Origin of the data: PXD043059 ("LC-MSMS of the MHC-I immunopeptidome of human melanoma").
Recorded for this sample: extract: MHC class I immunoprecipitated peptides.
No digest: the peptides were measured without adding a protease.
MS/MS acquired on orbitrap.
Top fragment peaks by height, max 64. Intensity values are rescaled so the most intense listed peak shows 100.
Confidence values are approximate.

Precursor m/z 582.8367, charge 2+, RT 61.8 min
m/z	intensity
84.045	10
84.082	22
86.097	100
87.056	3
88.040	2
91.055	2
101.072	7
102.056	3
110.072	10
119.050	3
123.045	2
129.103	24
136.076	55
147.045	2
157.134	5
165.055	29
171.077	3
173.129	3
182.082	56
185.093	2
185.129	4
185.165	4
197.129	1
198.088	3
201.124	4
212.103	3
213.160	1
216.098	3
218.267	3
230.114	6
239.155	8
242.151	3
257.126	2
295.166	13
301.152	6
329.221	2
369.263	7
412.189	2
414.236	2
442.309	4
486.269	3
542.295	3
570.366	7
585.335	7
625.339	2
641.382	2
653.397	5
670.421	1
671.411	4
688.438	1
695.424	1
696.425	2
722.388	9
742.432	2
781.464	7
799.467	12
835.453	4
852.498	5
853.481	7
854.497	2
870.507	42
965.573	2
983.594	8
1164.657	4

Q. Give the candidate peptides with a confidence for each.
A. KTVLQTQALY - very strong

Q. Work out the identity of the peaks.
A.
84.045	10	Q-17 immonium
84.082	22	K-17 immonium
86.097	100	L/I immonium
87.056	3	?
88.040	2	?
91.055	2	?
101.072	7	Q immonium
102.056	3	?
110.072	10	?
119.050	3	?
123.045	2	?
129.103	24	?
136.076	55	Y immonium
147.045	2	?
157.134	5	int(AL-28)
165.055	29	?
171.077	3	?
173.129	3	int(TV-28)
182.082	56	y1
185.093	2	?
185.129	4	int(AL)
185.165	4	int(VL-28)
197.129	1	?
198.088	3	?
201.124	4	int(TV)
212.103	3	int(QT-18)
213.160	1	int(VL)
216.098	3	?
218.267	3	?
230.114	6	int(QT)
239.155	8	?
242.151	3	int(LQ)
257.126	2	?
295.166	13	y2
301.152	6	int(TQA)
329.221	2	b3
369.263	7	?
412.189	2	?
414.236	2	int(TQAL)
442.309	4	b4
486.269	3	?
542.295	3	?
570.366	7	b5
585.335	7	?
625.339	2	?
641.382	2	?
653.397	5	b6-18
670.421	1	?
671.411	4	b6
688.438	1	?
695.424	1	?
696.425	2	?
722.388	9	?
742.432	2	?
781.464	7	b7-18
799.467	12	b7
835.453	4	?
852.498	5	b8-18
853.481	7	b8-17
854.497	2	?
870.507	42	b8
965.573	2	b9-18
983.594	8	b9
1164.657	4	?